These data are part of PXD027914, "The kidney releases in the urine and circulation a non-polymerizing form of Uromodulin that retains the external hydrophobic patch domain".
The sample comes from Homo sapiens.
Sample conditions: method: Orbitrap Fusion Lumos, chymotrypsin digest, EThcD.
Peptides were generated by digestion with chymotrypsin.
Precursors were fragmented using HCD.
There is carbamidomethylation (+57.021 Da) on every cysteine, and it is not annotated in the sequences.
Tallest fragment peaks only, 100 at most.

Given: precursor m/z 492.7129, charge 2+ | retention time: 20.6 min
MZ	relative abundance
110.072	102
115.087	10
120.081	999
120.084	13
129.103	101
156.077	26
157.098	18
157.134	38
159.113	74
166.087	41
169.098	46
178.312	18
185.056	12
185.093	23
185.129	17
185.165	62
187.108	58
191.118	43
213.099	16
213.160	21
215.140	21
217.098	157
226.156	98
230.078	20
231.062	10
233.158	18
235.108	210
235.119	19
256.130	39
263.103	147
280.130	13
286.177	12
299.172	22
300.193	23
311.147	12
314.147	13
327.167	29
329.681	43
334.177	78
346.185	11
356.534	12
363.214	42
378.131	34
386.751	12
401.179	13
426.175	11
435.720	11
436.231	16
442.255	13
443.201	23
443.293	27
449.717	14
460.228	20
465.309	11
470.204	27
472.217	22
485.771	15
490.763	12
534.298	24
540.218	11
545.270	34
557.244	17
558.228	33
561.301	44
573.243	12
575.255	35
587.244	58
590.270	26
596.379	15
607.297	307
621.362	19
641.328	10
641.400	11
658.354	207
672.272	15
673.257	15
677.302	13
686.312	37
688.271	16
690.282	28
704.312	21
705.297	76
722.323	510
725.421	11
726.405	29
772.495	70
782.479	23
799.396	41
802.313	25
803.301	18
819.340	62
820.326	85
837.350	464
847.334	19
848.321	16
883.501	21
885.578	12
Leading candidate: FDDNGRNF
Certainty: high
PTMs: none | Formula: C42H57N13O15 | Calculated mass: 983.4097 Da | Precursor mass error: +1.6 ppm | Matched intensity: 56% | Cleavages seen: 6 of 7 | Measured neutral mass: 983.411 Da | Cleavage: one end was not made by the enzyme
What each peak is:
120.081,imm. F
166.087,y1
230.078,internal DN
231.062,internal DD
235.108,a2
263.103,b2
280.130,y2
378.131,b3
436.231,y3
443.201,internal DNGR
590.270,y5-NH3
607.297,y5
677.302,a6
688.271,b6-NH3
704.312,y6-H2O
705.297,b6
722.323,y6
802.313,b7-NH3
819.340,b7
820.326,y7-NH3
837.350,y7